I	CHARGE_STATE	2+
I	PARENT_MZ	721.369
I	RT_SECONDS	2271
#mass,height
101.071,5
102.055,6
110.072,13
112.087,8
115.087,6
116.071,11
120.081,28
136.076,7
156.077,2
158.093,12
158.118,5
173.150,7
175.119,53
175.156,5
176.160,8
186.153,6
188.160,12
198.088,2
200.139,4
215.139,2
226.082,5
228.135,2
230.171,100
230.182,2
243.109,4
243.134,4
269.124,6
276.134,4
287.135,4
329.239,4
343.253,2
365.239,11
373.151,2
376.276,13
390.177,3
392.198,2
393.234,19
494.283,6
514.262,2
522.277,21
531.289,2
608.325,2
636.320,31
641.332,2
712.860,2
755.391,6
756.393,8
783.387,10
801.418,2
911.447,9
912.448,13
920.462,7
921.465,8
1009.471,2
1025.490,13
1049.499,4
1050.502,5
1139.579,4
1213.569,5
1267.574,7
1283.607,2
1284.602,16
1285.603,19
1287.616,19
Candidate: [TMT6plex]-YENFQNLER (very high, 99%)
PTMs: a TMT 6/10/11-plex tag on the N-terminus
Calculated mass: 1440.7200 Da
Matched intensity: 61%
Bond coverage: 7 of 8
From protein: Macrophage galactose N-acetyl-galactosamine specific lectin 2 (Mgl2, A9XX86)
Location: 5-13
Taxon: Mus musculus
Residues whose order the peaks leave open: L7-E8
Assigned peaks: {"immonium Q": 101.07, "immonium E": 102.06, "immonium R-17": 112.09, "immonium F": 120.08, "immonium Y": 136.08, "y1-17": 158.09, "y1": 175.12, "whole tag": 230.17, "y2-17": 287.14, "a1": 365.24, "internal NFQ": 390.18, "b1": 393.23, "a2": 494.28, "y4-17": 514.26, "b2": 522.28, "y4": 531.29, "a3": 608.33, "b3": 636.32, "y5-18": 641.33, "parent-17(2+)": 712.86, "a4": 755.39, "b4": 783.39, "b5": 911.45, "y7": 920.46, "b6": 1025.49, "y8": 1049.50, "y8 M+1": 1050.50}

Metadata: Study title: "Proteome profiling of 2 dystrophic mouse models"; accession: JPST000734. Source species: Mus musculus. Experimental condition: strain: C57BL/6 background; material: tibialis anterior muscle; health: mixed: healthy and Duchenne muscular dystrophy models; time: 16 weeks of age; multiplexed genotypes: wild type, mdx, mdx52 (3 mice each); fraction: IEF fraction 50. Proteolytic enzyme: trypsin. Spectra were recorded on Q Exactive using HCD fragmentation.